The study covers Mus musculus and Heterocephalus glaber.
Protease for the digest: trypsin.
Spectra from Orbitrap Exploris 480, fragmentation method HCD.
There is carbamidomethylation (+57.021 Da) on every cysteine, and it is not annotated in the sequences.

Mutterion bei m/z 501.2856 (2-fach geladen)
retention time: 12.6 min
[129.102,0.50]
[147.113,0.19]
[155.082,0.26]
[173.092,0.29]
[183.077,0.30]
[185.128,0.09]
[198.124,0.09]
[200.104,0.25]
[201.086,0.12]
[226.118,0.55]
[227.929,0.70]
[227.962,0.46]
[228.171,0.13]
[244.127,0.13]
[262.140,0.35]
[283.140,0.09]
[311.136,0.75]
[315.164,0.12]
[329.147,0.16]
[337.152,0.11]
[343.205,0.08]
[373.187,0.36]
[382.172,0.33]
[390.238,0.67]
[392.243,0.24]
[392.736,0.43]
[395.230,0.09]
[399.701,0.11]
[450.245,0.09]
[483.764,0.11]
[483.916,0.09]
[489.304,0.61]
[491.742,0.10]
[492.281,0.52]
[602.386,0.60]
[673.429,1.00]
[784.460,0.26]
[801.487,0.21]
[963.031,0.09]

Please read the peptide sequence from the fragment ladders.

At charge 2+, a precursor m/z of 501.2856 gives a neutral mass of 1000.557 Da.

y ladder as read from the C-terminus, with water plus a proton (19.018) as the base:
y1 147.113: +128.095 = K
y2 262.140: +115.027 = D
y3 390.238: +128.098 = K
y4 489.304: +99.066 = V
y5 602.386: +113.082 = L/I
y6 673.429: +71.043 = A
y7 801.487: +128.058 = Q
What remains between the final y ion and the whole peptide (MH+)? 200.08 = possibly A + E

From the N-terminus, the b series, with one proton (1.007) as its origin:
b2 201.086: +200.079 = possibly A + E
b3 329.147: +128.061 = Q

These singly charged ions give only part of the sequence: (200.079 Da)QALVKDK. L = Leu or Ile.

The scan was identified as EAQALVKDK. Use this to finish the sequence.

- EA: calculated 200.080, observed 200.079
Calculated mass 1000.555 Da; observed 1000.557 Da.

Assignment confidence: confident
Peak labels: y1 147.113, y2 262.140, y3 390.238, y4 489.304, y5 602.386, y6 673.429, y7 801.487, b2 201.086, b3 329.147, y1-H2O 129.102, y2-H2O 244.127, y7-NH3 784.460, y7-H2O++ 392.243, y7-NH3++ 392.736, b2-H2O 183.077, b3-H2O 311.136, b4-H2O 382.172, a2 173.092, precursor-H2O++ 492.281, internal-AL 185.128, internal-AQ 200.104, internal-VK 228.171